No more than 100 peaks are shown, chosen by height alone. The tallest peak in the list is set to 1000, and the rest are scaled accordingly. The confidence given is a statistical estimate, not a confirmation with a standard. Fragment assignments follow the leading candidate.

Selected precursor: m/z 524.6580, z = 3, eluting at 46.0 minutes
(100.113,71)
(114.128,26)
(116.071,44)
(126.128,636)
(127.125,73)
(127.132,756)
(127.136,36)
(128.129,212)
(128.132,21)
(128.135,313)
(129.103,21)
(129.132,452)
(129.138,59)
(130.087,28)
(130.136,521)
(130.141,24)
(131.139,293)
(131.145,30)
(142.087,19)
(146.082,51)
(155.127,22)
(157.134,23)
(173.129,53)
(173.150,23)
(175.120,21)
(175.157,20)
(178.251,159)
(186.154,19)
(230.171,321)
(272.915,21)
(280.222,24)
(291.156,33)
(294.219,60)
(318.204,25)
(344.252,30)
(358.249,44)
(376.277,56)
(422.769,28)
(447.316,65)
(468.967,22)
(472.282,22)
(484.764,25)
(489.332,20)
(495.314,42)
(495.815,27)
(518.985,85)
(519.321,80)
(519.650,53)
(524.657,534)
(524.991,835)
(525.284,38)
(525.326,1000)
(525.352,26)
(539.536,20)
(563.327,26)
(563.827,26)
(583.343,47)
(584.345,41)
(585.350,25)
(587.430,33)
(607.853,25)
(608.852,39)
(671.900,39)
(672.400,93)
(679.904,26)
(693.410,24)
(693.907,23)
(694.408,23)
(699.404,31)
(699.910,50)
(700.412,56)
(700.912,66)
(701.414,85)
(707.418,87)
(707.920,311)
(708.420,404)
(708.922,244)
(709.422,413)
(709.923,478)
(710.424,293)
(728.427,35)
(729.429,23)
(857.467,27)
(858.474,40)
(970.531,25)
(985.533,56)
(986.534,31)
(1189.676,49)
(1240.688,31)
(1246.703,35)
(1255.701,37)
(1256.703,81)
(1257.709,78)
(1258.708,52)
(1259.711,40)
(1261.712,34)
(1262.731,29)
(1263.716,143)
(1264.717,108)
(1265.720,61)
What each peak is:
y(1)	376.277
y(2)	447.316
y(4)	728.427
y(5)	857.467
y(6)	985.533
b(1)	587.430
b(1)^2	294.219
b(2)^2	358.249
b(3)^2	422.769
b(5)^2	563.327
y(3)-17	583.343
p-17^3	518.985
p^3	524.657
intact tag	230.171
reporter	126.128
reporter	127.125
reporter	127.132
reporter	127.136
reporter	128.129
reporter	128.132
reporter	128.135
reporter	129.132
reporter	129.138
reporter	130.136
reporter	130.141
reporter	131.139
reporter	131.145
p-17^3 iso1	519.321
p^3 iso1	524.991
p^3 iso2	525.326
b(5)^2 iso1	563.827
y(4) iso1	729.429
y(6) iso1	986.534
Peptide call: (tmt)-K(tmt)QEQH(ox)AK(tmt) 40%

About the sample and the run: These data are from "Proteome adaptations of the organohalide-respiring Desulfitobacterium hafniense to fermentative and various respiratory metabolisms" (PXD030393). Biological source: Desulfitobacterium hafniense DCB-2. Sample details: strain: DCB-2; material: cells; extract: OFF-Gel peptide fraction; fraction: 11. The protease used was trypsin. Peptides were fragmented with HCD and the spectra were recorded on Orbitrap Fusion Lumos.